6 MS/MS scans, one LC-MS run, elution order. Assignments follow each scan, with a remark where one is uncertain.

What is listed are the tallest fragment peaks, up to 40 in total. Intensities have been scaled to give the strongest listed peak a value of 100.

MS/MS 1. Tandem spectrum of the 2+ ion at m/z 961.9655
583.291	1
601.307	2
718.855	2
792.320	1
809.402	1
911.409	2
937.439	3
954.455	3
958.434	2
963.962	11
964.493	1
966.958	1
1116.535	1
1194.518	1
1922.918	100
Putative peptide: LNMEIKEQEGTMTDGVK (tentative)
Peak annotations:
- 1922.92: precursor
- 937.44: y9
- 601.31: b5
- 583.29: b5-H2O
- 1194.52: y11

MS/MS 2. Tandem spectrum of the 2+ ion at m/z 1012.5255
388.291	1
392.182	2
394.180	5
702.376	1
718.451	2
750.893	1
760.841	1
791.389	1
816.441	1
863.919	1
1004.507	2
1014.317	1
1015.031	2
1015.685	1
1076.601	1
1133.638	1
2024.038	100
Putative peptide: MVYIDPATGQETGSSVIKK (fairly confident)
Peak annotations:
- 2024.04: precursor
- 394.18: b3
- 718.45: y7
- 388.29: y3
- 1133.64: y11
- 750.89: y15-NH3++
- 1076.60: y10

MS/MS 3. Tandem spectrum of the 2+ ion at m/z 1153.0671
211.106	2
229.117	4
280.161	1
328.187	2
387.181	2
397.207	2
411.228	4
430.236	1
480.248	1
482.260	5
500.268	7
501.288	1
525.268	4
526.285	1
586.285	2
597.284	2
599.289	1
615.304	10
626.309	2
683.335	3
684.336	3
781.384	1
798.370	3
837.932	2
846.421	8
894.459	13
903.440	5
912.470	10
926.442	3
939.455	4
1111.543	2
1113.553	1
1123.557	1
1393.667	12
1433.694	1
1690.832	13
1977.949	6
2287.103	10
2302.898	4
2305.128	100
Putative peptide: DIVTADPSLPNASVQNGTQYSK (confident)
Peak annotations:
- 2305.13: precursor
- 1690.83: y16
- 894.46: b9-H2O
- 1393.67: y13
- 912.47: b9
- 615.30: b6
- 500.27: b5
- 1977.95: y19
- 903.44: y17++
- 482.26: b5-H2O
- 411.23: b4-H2O
- 525.27: y4
- 229.12: b2
- 683.34: y6
- 328.19: b3
- 1111.54: y10
- 211.11: b2-H2O
- 626.31: y5
- 397.21: y3
- 597.28: b6-H2O
- 1123.56: b11
- 781.38: b8-H2O

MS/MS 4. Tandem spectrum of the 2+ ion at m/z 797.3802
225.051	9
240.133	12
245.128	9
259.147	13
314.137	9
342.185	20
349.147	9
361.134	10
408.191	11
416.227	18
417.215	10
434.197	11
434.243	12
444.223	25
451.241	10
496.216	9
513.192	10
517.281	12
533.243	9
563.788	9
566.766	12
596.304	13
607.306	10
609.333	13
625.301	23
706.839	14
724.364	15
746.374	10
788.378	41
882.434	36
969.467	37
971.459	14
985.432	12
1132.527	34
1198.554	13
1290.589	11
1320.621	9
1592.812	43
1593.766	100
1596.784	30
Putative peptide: FGGSLYSGTDLYGTR (fairly confident)
Peak annotations:
- 1593.77: precursor
- 788.38: precursor-H2O++
- 969.47: y9
- 882.43: y8
- 1132.53: y10
- 444.22: b5-H2O
- 625.30: b6
- 724.36: y6
- 609.33: y5
- 985.43: b10
- 566.77: y10++
- 361.13: int(SGTD)
- 349.15: b4

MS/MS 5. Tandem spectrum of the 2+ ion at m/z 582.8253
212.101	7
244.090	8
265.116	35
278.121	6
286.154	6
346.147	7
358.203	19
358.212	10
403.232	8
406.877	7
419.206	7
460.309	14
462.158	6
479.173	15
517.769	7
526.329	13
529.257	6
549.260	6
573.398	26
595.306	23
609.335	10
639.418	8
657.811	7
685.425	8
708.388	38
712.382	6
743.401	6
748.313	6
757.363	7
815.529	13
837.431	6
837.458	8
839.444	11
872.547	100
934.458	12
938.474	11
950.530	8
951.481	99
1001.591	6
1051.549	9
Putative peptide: YEGEIILISK (confident)
Peak annotations:
- 872.55: y8
- 265.12: a2
- 573.40: y5
- 479.17: b4
- 460.31: y4
- 815.53: y7
- 1001.59: y9

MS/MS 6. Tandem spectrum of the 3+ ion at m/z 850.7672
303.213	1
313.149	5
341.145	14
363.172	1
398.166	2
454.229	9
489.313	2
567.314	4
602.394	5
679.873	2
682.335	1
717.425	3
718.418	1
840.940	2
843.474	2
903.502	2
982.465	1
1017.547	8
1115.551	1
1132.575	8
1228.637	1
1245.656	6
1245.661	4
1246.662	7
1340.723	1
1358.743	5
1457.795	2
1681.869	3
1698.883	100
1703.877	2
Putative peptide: IGMGGAAVSSADTGAFGSGIELNAIQR (tentative) or QDVLKYNISGWTAFNLKDFYK (doubtful)
Another sequence also explains some of the peaks.
Peak annotations under the best match:
- 843.47: y7

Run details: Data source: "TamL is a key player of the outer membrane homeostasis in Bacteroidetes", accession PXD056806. Material from Flavobacterium johnsoniae was analysed. Sample details: medium: CYE medium. Digestion enzyme: trypsin. The instrument in this experiment was timsTOF Pro.